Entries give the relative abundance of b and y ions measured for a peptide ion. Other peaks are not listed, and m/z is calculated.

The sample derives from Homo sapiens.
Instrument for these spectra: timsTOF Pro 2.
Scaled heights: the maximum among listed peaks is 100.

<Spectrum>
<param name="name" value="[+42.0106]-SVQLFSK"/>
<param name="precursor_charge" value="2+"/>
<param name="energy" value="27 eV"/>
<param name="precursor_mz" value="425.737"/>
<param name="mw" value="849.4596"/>
<mz>229.118 234.145 357.177 381.213 494.297 622.356</mz>
<relInt>67 54 67 100 37 8</relInt>
<assignment>"b2" "y2" "b3" "y3" "y4" "y5"</assignment>
</Spectrum>

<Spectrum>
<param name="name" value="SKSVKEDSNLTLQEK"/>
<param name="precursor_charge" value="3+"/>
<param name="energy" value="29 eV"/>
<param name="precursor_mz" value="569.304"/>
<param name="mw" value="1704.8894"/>
<mz>303.166 387.703 402.235 404.214 488.241 517.298 530.330 544.783 595.307 618.346 651.849 652.838 659.372 702.372 731.430 745.888 774.399 845.473 861.431 975.474 1047.532 1088.558 1176.574</mz>
<relInt>34 14 34 26 33 39 19 29 42 100 44 29 25 20 27 28 7 17 40 7 7 38 18</relInt>
<assignment>"b3" "b7++" "b4" "y3" "b9++" "y4" "b5" "b10++" "b11++" "y5" "b12++" "y11++" "b6" "y12++" "y6" "y13++" "b7" "y7" "b8" "b9" "y9" "b10" "y10"</assignment>
</Spectrum>

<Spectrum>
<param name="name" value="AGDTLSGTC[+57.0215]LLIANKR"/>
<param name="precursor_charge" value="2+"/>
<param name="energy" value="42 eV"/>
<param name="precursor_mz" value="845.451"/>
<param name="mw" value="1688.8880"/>
<mz>244.093 345.140 417.257 458.225 488.294 545.257 601.378 602.278 703.326 714.462 827.546 976.440 987.577 1088.625 1089.525 1145.646 1202.609 1232.678 1345.762 1446.810 1561.837</mz>
<relInt>19 98 96 38 100 10 43 10 74 11 69 48 25 11 13 50 20 76 41 12 50</relInt>
<assignment>"b3" "b4" "y3" "b5" "y4" "b6" "y5" "b7" "b8" "y6" "y7" "b10" "y8" "y9" "b11" "y10" "b12" "y11" "y12" "y13" "y14"</assignment>
</Spectrum>

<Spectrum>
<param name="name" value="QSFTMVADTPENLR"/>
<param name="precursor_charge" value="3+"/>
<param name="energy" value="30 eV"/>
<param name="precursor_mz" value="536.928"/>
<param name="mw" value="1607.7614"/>
<mz>314.674 363.166 402.246 531.289 595.254 628.341 694.323 729.389 1014.521</mz>
<relInt>61 31 34 100 26 73 38 28 79</relInt>
<assignment>"y5++" "b3" "y3" "y4" "b5" "y5" "b6" "y6" "y9"</assignment>
</Spectrum>

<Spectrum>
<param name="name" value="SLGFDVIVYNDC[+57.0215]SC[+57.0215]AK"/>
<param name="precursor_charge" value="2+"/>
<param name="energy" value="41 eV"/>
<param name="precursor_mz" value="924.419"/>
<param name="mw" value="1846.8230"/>
<mz>201.123 258.145 378.181 405.213 465.213 520.240 619.309 625.243 732.393 740.270 831.461 854.313 994.524 1017.376 1116.445 1229.529 1328.597 1443.624 1590.693 1647.714</mz>
<relInt>28 82 76 51 40 62 41 11 43 70 54 11 33 80 100 63 26 52 13 14</relInt>
<assignment>"b2" "b3" "y3" "b4" "y4" "b5" "b6" "y5" "b7" "y6" "b8" "y7" "b9" "y8" "y9" "y10" "y11" "y12" "y13" "y14"</assignment>
</Spectrum>

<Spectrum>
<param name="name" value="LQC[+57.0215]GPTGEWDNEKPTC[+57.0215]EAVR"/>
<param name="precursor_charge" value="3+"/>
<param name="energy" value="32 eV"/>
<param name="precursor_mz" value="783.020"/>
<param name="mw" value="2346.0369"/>
<mz>242.150 402.181 459.202 480.750 659.806 752.846 817.367 832.398 843.367 845.878 944.928 973.439 1053.454 1203.579 1258.516</mz>
<relInt>36 45 36 33 37 8 19 26 8 33 42 27 100 35 8</relInt>
<assignment>"b2" "b3" "b4" "y8++" "y11++" "y12++" "y13++" "y7" "b8" "y14++" "y16++" "y17++" "y18++" "y10" "b11"</assignment>
</Spectrum>

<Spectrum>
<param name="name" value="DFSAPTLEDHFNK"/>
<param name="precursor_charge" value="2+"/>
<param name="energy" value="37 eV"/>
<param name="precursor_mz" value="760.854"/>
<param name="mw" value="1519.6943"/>
<mz>261.156 263.103 350.135 408.224 421.172 518.225 545.283 619.272 660.310 789.353 861.399 902.437 1003.484 1100.537 1113.485 1171.574 1258.606</mz>
<relInt>12 34 100 23 46 14 32 14 6 32 6 24 14 100 21 20 41</relInt>
<assignment>"y2" "b2" "b3" "y3" "b4" "b5" "y4" "b6" "y5" "y6" "b8" "y7" "y8" "y9" "b10" "y10" "y11"</assignment>
</Spectrum>

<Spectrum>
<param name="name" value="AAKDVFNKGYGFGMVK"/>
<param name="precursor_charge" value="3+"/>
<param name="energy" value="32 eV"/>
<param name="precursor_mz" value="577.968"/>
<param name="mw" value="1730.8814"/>
<mz>246.181 386.203 401.202 434.243 485.272 547.785 550.781 581.312 638.333 673.850 731.363 801.396 858.418 931.500 1100.556 1247.624</mz>
<relInt>53 90 100 27 76 62 24 29 77 25 24 27 70 53 25 31</relInt>
<assignment>"y2" "b4" "y7++" "y4" "b5" "b10++" "y10++" "y5" "y6" "y12++" "y13++" "y7" "y8" "b9" "y10" "y11"</assignment>
</Spectrum>